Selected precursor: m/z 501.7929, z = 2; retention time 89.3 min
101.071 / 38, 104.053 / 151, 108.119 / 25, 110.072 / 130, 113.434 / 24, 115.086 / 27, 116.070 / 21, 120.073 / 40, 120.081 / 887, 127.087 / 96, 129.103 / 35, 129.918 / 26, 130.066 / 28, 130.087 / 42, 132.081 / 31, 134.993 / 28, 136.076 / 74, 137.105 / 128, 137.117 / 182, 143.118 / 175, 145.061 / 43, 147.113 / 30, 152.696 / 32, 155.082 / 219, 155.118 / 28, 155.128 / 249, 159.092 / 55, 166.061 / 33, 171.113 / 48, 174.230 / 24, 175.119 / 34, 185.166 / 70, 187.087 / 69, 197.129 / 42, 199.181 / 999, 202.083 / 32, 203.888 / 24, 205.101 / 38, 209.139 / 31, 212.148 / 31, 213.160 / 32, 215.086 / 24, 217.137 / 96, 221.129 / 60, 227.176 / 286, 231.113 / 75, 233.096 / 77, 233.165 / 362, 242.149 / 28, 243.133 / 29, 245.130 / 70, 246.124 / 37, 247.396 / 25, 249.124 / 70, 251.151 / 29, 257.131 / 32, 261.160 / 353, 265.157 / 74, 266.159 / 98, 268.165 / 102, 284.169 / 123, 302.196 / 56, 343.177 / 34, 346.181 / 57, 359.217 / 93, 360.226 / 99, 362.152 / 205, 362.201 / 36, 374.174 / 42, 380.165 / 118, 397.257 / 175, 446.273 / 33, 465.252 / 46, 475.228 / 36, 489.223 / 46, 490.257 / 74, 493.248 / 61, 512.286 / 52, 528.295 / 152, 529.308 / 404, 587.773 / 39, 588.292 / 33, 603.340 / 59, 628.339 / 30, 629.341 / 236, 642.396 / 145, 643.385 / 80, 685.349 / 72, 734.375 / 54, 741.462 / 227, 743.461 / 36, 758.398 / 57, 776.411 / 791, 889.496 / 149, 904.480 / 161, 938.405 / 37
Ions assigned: 155.13 (y1+ +K(+8.01)), 284.17 (y2+ +E), 397.26 (y3+ +L), 528.30 (y4+ +M), 629.34 (y5+ +T), 776.41 (y6+ +F), 889.50 (y7+ +L), 227.18 (b2+ +LL), 137.12 (y1-H2O+), 266.16 (y2-H2O+), 758.40 (y6-H2O+), 199.18 (a2+), 205.10 (internal TM-CO), 215.09 (internal TM-H2O), 217.14 (internal ML-CO), 221.13 (internal FT-CO), 231.11 (internal FT-H2O), 233.10 (internal TM), 233.17 (internal LF-CO), 243.13 (internal LE), 245.13 (internal ML), 249.12 (internal FT), 261.16 (internal LF), 346.18 (internal TML), 362.15 (internal FTM-H2O), 374.17 (internal MLE), 380.17 (internal FTM), 493.25 (internal LFTM), 104.05 (immonium M), 120.08 (immonium F)
Possible identities:
  LLFTMLEK(+8.01) (high, 99%)
Calculated mass: 1001.5711 Da
Error: +0.2 ppm
Explained intensity: 60%
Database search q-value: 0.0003
Source protein: Condensin complex subunit 1 (NCAPD2, Q15021)
Location: 1058-1065
Organism: Homo sapiens
Neutral mass: 1001.571 Da
Residues the ladder does not order: none

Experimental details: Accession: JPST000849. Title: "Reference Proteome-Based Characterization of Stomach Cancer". Sample: Homo sapiens. Conditions of this sample: strain: SNU-1; material: cells; health: stomach cancer; fraction: fraction 7. Protein cleavage by trypsin. Fragmentation: HCD; instrument: Q Exactive.